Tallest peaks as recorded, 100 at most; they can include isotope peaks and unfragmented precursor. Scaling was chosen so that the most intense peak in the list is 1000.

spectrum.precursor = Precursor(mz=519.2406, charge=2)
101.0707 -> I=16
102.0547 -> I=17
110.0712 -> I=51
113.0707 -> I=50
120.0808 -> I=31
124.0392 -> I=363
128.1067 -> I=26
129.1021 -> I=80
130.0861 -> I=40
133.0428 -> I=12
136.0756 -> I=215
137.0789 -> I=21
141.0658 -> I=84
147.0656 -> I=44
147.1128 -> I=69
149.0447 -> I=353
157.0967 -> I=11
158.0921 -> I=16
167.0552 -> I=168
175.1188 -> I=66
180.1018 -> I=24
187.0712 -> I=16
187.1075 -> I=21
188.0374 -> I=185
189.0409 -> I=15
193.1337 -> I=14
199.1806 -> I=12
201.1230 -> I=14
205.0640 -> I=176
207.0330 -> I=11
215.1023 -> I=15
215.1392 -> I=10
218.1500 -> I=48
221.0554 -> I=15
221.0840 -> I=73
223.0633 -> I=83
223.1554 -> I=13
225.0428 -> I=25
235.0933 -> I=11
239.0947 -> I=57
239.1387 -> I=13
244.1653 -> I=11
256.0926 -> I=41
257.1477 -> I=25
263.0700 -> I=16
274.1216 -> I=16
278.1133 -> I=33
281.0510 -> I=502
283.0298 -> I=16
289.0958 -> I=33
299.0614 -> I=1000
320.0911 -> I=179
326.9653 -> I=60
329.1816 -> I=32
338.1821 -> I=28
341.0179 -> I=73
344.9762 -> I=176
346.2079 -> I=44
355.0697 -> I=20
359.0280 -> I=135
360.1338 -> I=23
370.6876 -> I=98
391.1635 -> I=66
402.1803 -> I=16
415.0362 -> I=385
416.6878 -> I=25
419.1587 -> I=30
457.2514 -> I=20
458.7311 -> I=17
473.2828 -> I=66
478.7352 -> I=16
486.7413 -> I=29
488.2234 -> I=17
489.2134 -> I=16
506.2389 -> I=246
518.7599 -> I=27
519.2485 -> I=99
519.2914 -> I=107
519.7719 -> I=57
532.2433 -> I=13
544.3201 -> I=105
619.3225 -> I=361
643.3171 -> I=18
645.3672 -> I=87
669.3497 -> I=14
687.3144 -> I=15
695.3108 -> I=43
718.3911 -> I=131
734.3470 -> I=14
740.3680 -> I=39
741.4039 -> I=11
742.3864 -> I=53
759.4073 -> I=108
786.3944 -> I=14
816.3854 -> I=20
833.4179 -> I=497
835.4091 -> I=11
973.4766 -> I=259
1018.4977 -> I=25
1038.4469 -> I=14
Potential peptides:
- GM[Oxidation]DVIC[Carbamidomethyl]QAK: confident
Monoisotopic mass: 1036.4682 Da
Precursor error: -1.4 ppm
Share of listed intensity explained: 27%
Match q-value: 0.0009
Specificity: one end was not made by the enzyme
Fragment ions: 101.0707 (Imm-Q), 129.1021 (y1-H2O+), 130.0861 (y1-NH3+), 133.0428 (Imm-C(cam)), 141.0658 (b2-CH4SO+), 147.1128 (y1+), 201.1230 (y2-NH3+), 205.0640 (b2+), 218.1500 (y2+), 256.0926 (b3-CH4SO+), 320.0911 (b3+), 329.1816 (y3-NH3+), 346.2079 (y3+), 360.1338 (C[Carbamidomethyl]QA internal), 391.1635 (a4+), 402.1803 (IC[Carbamidomethyl]Q internal), 419.1587 (b4+), 489.2134 (y4-NH3+), 506.2389 (y4+), 532.2433 (b5+), 619.3225 (y5+), 718.3911 (y6+), 816.3854 (y7-NH3+), 833.4179 (y7+)

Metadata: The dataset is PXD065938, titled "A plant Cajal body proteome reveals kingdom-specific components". Taxon: Nicotiana benthamiana. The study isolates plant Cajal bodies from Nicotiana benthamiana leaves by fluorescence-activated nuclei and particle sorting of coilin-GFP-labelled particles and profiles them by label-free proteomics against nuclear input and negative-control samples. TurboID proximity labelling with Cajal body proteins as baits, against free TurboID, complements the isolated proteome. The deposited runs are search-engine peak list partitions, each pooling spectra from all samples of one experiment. Experimental condition: material: leaf nuclear fractions and isolated Cajal bodies; extract: fluorescence-activated sorted nuclei and particles, crosslink reversed; method: label-free, Orbitrap Exploris 480, top20 HCD; pooled peak list. The peptides come from proteins digested with trypsin. The peak lists were processed by MaxQuant, which moves fragments of known charge to their 1+ m/z.